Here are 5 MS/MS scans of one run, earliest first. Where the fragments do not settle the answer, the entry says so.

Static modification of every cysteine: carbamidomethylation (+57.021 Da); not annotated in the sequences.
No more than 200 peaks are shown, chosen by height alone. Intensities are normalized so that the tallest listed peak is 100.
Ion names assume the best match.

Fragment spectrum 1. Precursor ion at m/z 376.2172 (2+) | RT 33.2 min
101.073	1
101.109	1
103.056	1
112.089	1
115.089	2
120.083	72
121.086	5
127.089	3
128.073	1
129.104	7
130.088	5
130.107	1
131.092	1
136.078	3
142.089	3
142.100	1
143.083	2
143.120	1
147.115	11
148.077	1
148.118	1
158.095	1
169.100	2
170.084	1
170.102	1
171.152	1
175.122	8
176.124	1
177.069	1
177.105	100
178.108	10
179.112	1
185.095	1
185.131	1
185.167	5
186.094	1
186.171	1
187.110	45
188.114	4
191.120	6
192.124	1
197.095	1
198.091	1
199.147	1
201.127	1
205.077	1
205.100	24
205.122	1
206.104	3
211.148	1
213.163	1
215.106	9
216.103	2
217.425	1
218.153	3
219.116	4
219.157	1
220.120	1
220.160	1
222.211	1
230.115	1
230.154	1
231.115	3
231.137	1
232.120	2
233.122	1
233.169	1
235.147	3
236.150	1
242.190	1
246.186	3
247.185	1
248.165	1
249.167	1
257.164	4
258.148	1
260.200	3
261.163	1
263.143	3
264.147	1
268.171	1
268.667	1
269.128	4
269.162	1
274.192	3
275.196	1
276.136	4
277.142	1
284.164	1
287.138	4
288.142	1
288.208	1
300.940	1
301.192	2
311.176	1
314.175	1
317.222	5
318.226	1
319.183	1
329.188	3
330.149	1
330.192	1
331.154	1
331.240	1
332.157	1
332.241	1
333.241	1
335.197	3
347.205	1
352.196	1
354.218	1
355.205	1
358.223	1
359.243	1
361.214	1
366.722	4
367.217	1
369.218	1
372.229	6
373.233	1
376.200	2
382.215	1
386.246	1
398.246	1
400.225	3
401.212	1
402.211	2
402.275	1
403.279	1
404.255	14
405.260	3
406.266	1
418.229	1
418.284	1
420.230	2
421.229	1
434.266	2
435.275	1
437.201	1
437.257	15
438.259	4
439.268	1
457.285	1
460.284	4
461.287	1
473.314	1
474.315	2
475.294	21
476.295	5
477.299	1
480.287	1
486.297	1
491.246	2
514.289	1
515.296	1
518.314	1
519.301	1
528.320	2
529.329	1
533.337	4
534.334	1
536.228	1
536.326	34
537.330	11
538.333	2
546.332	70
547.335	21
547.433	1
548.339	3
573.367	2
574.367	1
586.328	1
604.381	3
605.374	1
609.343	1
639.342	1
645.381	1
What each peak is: 147.115 y1+, 260.200 y2+, 317.222 y3+, 404.255 y4+, 475.294 y5+, 546.332 y6+, 347.205 y7++, 205.100 b2+, 276.136 b3+, 129.104 y1-H2O+, 130.088 y1-NH3+, 242.190 y2-H2O+, 386.246 y4-H2O+, 457.285 y5-H2O+, 528.320 y6-H2O+, 177.105 a2+, 115.089 internal AA-CO, 143.083 internal AA, 191.120 internal FA-CO, 198.091 internal ASG-H2O, 216.103 internal ASG, 219.116 internal FA, 230.115 internal AAS, 258.148 internal SGL, 287.138 internal AASG, 329.188 internal ASGL, 101.109 imm K, 120.083 imm F, 121.086 imm F 13C, 130.107 y1-H2O+ 13C, 131.092 y1-NH3+ 13C, 148.118 y1+ 13C, 178.108 a2+ 13C, 179.112 a2+ 13C2, 192.124 internal FA-CO 13C, 206.104 b2+ 13C, 220.120 internal FA 13C, 277.142 b3+ 13C, 288.142 internal AASG 13C, 318.226 y3+ 13C, 330.192 internal ASGL 13C, 405.260 y4+ 13C, 406.266 y4+ 13C2, 476.295 y5+ 13C, 477.299 y5+ 13C2, 547.335 y6+ 13C, 548.339 y6+ 13C2
Likeliest peptide: GFAASGLK as its M+1 isotope, confident
Measured neutral mass: 750.420 Da (M+1 peak)
Residues the ladder does not order: none

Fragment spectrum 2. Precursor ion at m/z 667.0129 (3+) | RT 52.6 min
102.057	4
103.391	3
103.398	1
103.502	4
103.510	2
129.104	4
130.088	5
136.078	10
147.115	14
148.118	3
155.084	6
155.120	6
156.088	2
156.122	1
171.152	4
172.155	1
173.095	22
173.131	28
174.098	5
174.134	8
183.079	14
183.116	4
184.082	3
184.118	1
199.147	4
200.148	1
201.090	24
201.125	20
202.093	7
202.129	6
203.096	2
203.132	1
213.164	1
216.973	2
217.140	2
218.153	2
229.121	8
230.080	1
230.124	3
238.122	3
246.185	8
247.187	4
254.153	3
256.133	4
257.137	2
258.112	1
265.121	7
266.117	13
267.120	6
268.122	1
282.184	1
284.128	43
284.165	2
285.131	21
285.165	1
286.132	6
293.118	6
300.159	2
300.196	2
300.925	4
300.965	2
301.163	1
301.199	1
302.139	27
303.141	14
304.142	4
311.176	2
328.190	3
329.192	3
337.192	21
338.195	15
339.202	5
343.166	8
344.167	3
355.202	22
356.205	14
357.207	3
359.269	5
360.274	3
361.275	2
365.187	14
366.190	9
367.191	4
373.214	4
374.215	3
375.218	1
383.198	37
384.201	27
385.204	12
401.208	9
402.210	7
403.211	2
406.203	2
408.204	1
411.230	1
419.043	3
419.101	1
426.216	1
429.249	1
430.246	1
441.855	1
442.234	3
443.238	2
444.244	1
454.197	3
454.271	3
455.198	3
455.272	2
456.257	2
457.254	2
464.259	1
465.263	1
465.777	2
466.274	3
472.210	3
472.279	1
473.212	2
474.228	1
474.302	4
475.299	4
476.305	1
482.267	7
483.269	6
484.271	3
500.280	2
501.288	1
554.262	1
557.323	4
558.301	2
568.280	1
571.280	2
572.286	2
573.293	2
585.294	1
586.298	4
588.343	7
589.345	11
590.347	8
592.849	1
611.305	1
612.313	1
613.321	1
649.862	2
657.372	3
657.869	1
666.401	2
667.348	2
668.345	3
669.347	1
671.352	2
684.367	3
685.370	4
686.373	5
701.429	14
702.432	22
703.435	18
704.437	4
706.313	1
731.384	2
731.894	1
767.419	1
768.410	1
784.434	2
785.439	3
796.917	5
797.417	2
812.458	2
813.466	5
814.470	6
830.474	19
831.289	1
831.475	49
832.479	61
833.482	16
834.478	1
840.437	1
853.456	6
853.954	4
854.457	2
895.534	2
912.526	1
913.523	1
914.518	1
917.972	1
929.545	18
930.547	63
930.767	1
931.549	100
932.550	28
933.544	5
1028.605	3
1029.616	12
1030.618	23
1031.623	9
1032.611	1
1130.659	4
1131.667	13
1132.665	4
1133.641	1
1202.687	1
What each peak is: 147.115 y1+, 218.153 y2+, 649.862 y11++, 731.384 y12++, 796.917 y13++, 853.456 y14++, 917.972 y15++, 293.118 b2+, 406.203 b3+, 129.104 y1-H2O+, 130.088 y1-NH3+, 201.125 y2-NH3+, 408.204 y7-H2O++, 265.121 a2+, 102.057 imm E, 136.078 imm Y, 148.118 y1+ 13C, 202.129 y2-NH3+ 13C, 203.132 y2-NH3+ 13C2, 797.417 y13++ 13C, 853.954 y14++ 13C, 854.457 y14++ 13C2
Likeliest peptide: YEIMYIVRPDIEEEAK as its M+1 isotope, leaning
Measured neutral mass: 1998.017 Da (M+1 peak)

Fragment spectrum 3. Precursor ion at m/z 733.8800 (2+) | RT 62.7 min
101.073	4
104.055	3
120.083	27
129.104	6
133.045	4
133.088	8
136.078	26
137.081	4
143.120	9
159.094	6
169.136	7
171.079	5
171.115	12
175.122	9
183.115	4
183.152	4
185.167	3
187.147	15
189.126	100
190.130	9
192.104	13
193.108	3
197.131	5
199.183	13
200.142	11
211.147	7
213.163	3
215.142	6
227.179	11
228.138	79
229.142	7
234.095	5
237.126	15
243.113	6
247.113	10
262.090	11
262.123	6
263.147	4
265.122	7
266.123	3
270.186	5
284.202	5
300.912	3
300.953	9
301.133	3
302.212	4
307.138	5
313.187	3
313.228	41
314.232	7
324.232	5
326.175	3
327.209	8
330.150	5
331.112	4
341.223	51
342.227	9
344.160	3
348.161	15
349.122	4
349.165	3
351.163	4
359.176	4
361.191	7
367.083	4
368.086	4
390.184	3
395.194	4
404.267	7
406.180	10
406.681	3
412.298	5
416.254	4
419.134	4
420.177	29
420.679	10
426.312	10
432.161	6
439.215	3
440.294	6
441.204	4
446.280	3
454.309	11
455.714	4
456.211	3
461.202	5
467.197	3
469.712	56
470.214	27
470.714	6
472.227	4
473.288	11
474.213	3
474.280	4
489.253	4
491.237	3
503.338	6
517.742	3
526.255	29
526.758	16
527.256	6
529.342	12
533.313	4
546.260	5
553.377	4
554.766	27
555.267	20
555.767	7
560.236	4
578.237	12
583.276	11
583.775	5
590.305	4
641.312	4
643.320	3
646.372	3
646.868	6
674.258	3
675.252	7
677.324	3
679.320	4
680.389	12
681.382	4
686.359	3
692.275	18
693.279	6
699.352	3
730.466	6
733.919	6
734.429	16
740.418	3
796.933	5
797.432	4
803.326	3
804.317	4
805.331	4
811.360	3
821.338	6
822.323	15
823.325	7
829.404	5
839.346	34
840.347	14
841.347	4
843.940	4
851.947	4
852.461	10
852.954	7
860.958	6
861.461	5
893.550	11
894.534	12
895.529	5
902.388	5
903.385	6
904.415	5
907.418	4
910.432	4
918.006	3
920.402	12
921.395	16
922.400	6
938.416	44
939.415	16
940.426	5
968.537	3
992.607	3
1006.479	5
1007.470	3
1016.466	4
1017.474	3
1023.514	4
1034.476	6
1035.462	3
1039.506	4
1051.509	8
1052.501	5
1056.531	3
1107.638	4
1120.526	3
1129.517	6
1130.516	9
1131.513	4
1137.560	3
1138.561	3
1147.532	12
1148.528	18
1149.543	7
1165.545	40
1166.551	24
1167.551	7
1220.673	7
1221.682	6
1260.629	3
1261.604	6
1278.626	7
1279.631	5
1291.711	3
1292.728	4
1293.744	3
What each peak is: 189.126 y2+, 302.212 y3+, 416.254 y5+, 529.342 y6+, 262.090 b2+, 349.122 b3+, 578.237 b5+, 692.275 b6+, 839.346 b7+, 938.416 b8+, 1051.509 b9+, 1165.545 b11+, 1278.626 b12+, 171.115 y2-H2O+, 284.202 y3-H2O+, 341.223 y4-H2O+, 331.112 b3-H2O+, 432.161 b4-H2O+, 674.258 b6-H2O+, 675.252 b6-NH3+, 821.338 b7-H2O+, 822.323 b7-NH3+, 920.402 b8-H2O+, 921.395 b8-NH3+, 1034.476 b9-NH3+, 1147.532 b11-H2O+, 1148.528 b11-NH3+, 1260.629 b12-H2O+, 1261.604 b12-NH3+, 133.045 a1+, 234.095 a2+, 228.138 internal LGG, 270.186 internal VLG, 327.209 internal VLGG, 344.160 internal TQN, 361.191 internal NFV, 390.184 internal QNF, 474.280 internal NFVL, 489.253 internal QNFV, 101.073 imm Q, 120.083 imm F, 190.130 y2+ 13C, 229.142 internal LGG 13C, 342.227 y4-H2O+ 13C, 693.279 b6+ 13C, 823.325 b7-NH3+ 13C, 840.347 b7+ 13C, 841.347 b7+ 13C2, 922.400 b8-NH3+ 13C, 939.415 b8+ 13C, 940.426 b8+ 13C2, 1166.551 b11+ 13C, 1167.551 b11+ 13C2, 1279.631 b12+ 13C
Likeliest peptide: CTSTQNFVLGGLIG, confident
Measured neutral mass: 1465.745 Da
Residues the ladder does not order: C1-T2, T4-Q5, I13-G14

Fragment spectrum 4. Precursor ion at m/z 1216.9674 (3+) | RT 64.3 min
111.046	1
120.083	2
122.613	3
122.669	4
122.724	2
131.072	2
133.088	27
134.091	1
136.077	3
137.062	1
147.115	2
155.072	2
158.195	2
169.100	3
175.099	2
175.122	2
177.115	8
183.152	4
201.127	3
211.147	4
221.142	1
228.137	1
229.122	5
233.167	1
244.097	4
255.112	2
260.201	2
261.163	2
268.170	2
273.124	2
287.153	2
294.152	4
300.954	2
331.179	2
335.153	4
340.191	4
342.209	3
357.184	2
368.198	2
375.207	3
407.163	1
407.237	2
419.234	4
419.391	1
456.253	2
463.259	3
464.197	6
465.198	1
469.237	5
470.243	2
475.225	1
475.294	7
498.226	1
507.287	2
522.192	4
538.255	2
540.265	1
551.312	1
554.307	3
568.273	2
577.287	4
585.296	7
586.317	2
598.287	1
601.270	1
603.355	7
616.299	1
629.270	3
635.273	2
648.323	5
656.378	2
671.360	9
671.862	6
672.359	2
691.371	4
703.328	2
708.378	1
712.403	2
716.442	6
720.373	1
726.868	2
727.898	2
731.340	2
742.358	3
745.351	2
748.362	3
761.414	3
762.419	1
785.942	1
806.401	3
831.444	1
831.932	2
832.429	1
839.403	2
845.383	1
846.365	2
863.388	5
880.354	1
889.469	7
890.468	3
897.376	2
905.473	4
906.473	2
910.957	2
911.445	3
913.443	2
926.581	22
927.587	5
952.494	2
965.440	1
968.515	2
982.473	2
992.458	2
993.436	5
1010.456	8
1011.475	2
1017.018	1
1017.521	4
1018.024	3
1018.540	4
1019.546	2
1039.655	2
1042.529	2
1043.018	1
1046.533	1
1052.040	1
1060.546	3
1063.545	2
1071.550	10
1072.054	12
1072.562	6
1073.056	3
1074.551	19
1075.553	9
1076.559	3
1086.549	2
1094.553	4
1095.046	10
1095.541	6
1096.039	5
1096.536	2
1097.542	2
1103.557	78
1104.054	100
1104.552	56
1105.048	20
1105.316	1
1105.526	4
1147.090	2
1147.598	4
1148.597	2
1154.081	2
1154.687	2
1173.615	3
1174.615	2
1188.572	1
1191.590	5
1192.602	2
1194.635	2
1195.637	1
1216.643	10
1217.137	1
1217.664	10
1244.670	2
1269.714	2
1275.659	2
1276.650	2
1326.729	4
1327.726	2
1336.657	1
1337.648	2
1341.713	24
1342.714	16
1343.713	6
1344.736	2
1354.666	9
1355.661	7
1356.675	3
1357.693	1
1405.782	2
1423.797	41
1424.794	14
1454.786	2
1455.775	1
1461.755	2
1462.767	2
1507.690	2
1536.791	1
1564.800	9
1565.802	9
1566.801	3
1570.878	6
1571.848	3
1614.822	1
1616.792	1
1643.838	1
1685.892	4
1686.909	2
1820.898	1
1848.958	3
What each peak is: 175.122 y1+, 335.153 y2+, 464.197 y3+, 577.287 y4+, 648.323 y5+, 761.414 y6+, 889.469 y8+, 1017.521 y9+, 1074.551 y10+, 1173.615 y11+, 1244.670 y12+, 1341.713 y13+, 671.360 y13++, 1454.786 y14+, 727.898 y14++, 1614.822 y15+, 1147.090 y21++, 1060.546 b9+, 1191.590 b10+, 1354.666 b11+, 1564.800 b13+, 831.444 b14++, 952.494 b16++, 1017.018 b17++, 342.209 b6-H2O++, 1042.529 b9-H2O+, 1336.657 b11-H2O+, 1337.648 b11-NH3+, 1643.838 b14-H2O+, 228.137 internal AVG, 268.170 internal PAV, 340.191 internal PIE, 375.207 internal LFN, 469.237 internal PIEE, 629.270 internal PIEEC, 120.083 imm F, 136.077 imm Y, 465.198 y3+ 13C, 470.243 internal PIEE 13C, 671.862 y13++ 13C, 672.359 y13++ 13C2, 762.419 y6+ 13C, 890.468 y8+ 13C, 1075.553 y10+ 13C, 1076.559 y10+ 13C2, 1147.598 y21++ 13C, 1174.615 y11+ 13C, 1192.602 b10+ 13C, 1342.714 y13+ 13C, 1343.713 y13+ 13C2, 1355.661 b11+ 13C, 1356.675 b11+ 13C2, 1565.802 b13+ 13C, 1566.801 b13+ 13C2
Likeliest peptide: RLGLFNETEMYPLPIEECLPAVGQGALAIECR as its M+2 isotope, fairly confident
Measured neutral mass: 3647.880 Da (M+2 peak)
Residues the ladder does not order: R1-E9, P12-L13, I15-E16, G25-A26

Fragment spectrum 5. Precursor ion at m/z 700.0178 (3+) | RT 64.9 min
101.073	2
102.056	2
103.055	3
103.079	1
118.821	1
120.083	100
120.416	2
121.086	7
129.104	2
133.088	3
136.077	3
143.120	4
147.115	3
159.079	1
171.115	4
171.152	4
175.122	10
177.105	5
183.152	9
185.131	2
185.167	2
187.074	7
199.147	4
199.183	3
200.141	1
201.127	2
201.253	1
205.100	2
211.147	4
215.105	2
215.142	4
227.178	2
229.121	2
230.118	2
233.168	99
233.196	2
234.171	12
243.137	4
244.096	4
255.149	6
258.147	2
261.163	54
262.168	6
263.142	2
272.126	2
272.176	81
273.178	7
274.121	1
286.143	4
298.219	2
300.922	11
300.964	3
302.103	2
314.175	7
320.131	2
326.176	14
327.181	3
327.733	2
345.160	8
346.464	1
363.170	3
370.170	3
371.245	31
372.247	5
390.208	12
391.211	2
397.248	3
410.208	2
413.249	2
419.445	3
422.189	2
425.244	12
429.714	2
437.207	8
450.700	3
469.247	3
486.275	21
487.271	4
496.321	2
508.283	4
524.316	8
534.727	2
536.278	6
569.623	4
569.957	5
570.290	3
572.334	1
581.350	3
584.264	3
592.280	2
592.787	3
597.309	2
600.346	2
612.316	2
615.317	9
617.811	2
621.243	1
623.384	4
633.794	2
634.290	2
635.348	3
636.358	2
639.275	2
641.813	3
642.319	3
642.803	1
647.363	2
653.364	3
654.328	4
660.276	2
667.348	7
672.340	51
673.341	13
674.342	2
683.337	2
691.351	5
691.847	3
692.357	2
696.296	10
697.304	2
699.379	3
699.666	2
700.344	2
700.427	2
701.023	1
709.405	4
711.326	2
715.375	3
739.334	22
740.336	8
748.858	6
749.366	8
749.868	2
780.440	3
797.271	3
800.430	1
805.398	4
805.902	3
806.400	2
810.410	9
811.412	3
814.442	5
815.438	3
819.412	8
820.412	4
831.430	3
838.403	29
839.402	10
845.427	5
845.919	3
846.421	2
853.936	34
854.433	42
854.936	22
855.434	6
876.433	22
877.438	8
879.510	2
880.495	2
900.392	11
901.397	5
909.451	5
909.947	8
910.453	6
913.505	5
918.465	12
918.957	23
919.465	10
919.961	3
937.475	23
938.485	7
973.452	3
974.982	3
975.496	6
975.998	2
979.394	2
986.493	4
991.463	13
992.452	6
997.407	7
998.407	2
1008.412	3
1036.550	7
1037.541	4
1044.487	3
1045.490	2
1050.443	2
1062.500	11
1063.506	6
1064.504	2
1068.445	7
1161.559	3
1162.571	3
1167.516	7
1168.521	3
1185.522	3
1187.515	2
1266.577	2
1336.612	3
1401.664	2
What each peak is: 175.122 y1+, 272.176 y2+, 371.245 y3+, 486.275 y4+, 615.317 y5+, 672.340 y6+, 819.412 y7+, 410.208 y7++, 876.433 y8+, 991.463 y9+, 1062.500 y10+, 1161.559 y11+, 261.163 b2+, 390.208 b3+, 600.346 b5+, 739.334 b6+, 838.403 b7+, 937.475 b8+, 1036.550 b9+, 255.149 y2-NH3+, 597.309 y5-H2O+, 654.328 y6-H2O+, 429.714 y8-H2O++, 973.452 y9-H2O+, 1044.487 y10-H2O+, 469.247 b4-H2O+, 233.168 a2+, 810.410 a7+, 143.120 internal VA-CO, 159.079 internal AD-CO, 171.115 internal VA, 171.152 internal VV-CO, 177.105 internal GF-CO, 183.152 internal PI-CO, 187.074 internal AD, 199.147 internal VV, 205.100 internal GF, 211.147 internal PI, 215.105 internal DV, 215.142 internal LE-CO, 243.137 internal LE, 244.096 internal ADG, 286.143 internal VAD, 298.219 internal VVV, 302.103 internal GED, 320.131 internal DGF, 437.207 internal D(al)VVV, 102.056 imm E, 120.083 imm F, 121.086 imm F 13C, 234.171 a2+ 13C, 262.168 b2+ 13C, 273.178 y2+ 13C, 372.247 y3+ 13C, 391.211 b3+ 13C, 673.341 y6+ 13C, 674.342 y6+ 13C2, 740.336 b6+ 13C, 811.412 a7+ 13C, 820.412 y7+ 13C, 839.402 b7+ 13C, 877.438 y8+ 13C, 938.485 b8+ 13C, 1045.490 y10-H2O+ 13C, 1063.506 y10+ 13C, 1064.504 y10+ 13C2, 1162.571 y11+ 13C
Likeliest peptide: FLEPIDVVVADGFGEDVPR plus an aluminium ion in place of three protons (+23.958 Da), site not determined, fairly confident
Measured neutral mass: 2097.032 Da

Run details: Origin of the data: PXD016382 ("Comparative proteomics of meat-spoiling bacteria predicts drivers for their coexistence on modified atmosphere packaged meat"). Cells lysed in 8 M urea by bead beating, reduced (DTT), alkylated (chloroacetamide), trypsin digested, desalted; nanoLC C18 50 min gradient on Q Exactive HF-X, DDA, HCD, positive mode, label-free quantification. Recorded for this sample: material: bacterial cells; medium: meat simulation medium; time: exponential growth phase. Protein digestion was performed with trypsin. Measured on Q Exactive HF-X (HCD).